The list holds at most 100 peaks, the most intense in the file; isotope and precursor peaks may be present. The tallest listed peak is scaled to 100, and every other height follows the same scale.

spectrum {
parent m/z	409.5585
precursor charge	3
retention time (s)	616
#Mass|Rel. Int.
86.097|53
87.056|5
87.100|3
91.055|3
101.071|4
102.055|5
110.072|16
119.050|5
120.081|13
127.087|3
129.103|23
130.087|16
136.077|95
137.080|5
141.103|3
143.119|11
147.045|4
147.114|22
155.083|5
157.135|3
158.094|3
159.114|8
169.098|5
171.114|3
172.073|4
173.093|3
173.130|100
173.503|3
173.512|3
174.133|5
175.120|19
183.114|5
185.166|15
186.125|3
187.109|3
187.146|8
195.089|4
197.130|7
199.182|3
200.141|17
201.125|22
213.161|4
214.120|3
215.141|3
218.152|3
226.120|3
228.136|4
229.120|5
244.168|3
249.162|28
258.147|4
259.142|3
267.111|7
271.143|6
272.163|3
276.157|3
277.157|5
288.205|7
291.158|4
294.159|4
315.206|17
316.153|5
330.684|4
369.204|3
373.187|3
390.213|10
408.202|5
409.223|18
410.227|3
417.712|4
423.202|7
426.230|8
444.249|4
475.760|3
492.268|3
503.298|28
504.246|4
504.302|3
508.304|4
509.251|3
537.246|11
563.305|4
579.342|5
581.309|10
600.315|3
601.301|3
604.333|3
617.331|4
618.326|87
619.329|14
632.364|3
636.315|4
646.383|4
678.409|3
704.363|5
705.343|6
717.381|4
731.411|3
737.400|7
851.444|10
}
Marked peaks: 147.114 [y1], 218.152 [y2], 315.206 [y3], 444.249 [y4], 581.309 [y5], 291.158 [y5 2+], 737.400 [y7], 369.204 [y7 2+], 851.444 [y8], 426.230 [y8 2+], 475.760 [y9 2+], 277.157 [b2], 129.103 [y1-H2O], 130.087 [y1-NH3], 200.141 [y2-H2O], 201.125 [y2-NH3], 417.712 [y8-NH3 2+], 249.162 [a2], 271.143 [int(VNG)], 294.159 [int(GVH)], 408.202 [int(NGVH)], 423.202 [int(GVHE)], 86.097 [L/I immonium], 87.056 [N immonium], 102.055 [E immonium], 110.072 [H immonium], 136.077 [Y immonium], 87.100 [L/I immonium iso1], 137.080 [Y immonium iso1]
Interpretation: YLVNGVHEPAK
Confidence in the match: 99%
PTMs: none
Precursor mass error: +6.6 ppm
Matched intensity: 42%
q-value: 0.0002
Taxon: Saccharomyces cerevisiae
Observed mass: 1225.654 Da
Residues whose order the peaks leave open: Y1-L2, G5-V6

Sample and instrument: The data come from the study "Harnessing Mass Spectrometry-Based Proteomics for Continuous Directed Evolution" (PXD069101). This sample is of Saccharomyces cerevisiae origin. Sample conditions: method: nano C18 LC, Orbitrap Fusion DDA, label-free. Protease used: trypsin. Fragmentation method: HCD.